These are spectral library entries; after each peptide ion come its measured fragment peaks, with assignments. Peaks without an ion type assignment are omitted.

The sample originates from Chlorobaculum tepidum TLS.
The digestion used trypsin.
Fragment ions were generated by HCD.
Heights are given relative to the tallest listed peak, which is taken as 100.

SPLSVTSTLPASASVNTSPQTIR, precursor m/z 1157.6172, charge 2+
183.149,3 = internal-PL-CO
185.092,6 = b2
211.144,3 = internal-PL
280.165,12 = b3-H2O
288.155,3 = internal-SVT
298.176,8 = b3
367.198,18 = b4-H2O
385.208,10 = b4
456.281,5 = a5
466.265,11 = b5-H2O
484.277,4 = b5
498.290,3 = internal-PLSVT
567.312,5 = b6-H2O
585.323,7 = b6
614.362,9 = y5
755.391,4 = b8-H2O
802.443,4 = y7
868.479,3 = b9-H2O
916.488,7 = y8
1015.552,5 = y9
1102.588,5 = y10
1173.616,4 = y11
1260.648,5 = y12
1410.730,4 = y14-H2O
1411.722,5 = y14-NH3
1428.744,100 = y14
1541.826,13 = y15
1642.874,5 = y16
1643.882,8 = y16 iso1
1729.912,9 = y17
1830.952,10 = y18
Estimated confidence: 0.99